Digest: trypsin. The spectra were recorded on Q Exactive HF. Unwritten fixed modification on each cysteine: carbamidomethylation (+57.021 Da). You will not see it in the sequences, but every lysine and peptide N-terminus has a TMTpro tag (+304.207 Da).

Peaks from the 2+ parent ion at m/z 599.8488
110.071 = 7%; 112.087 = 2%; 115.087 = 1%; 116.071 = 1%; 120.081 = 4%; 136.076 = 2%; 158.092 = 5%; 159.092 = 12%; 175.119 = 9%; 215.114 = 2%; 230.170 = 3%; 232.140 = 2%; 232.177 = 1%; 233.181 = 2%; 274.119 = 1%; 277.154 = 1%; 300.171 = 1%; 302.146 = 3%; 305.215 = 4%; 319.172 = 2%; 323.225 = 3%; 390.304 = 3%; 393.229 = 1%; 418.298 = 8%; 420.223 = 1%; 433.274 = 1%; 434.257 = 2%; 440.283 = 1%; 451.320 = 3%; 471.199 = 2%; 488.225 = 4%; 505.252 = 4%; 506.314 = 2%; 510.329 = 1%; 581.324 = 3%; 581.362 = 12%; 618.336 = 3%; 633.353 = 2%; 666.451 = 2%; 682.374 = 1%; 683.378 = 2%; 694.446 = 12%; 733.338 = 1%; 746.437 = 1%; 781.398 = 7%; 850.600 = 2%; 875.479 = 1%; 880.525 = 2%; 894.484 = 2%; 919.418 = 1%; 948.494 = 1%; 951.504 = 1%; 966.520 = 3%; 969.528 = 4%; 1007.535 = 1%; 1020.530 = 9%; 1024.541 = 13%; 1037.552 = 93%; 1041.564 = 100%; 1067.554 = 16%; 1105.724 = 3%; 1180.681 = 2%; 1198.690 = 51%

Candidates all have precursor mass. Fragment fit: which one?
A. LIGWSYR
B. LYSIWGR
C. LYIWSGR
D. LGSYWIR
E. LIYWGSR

C, LYIWSGR.

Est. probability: 99%
Peak assignments: imm R-17 at 112.087, imm Y at 136.076, y1-17 at 158.092, imm W at 159.092, y1 at 175.119, y2-17 at 215.114, y2 at 232.140, y3-17 at 302.146, whole tag at 305.215, y3 at 319.172, a1 at 390.304, b1 at 418.298, y4-17 at 488.225, y4 at 505.252, b2 at 581.362, y5 at 618.336, a3 at 666.451, b3 at 694.446, y6 at 781.398, b4 at 880.525, parent at 1198.690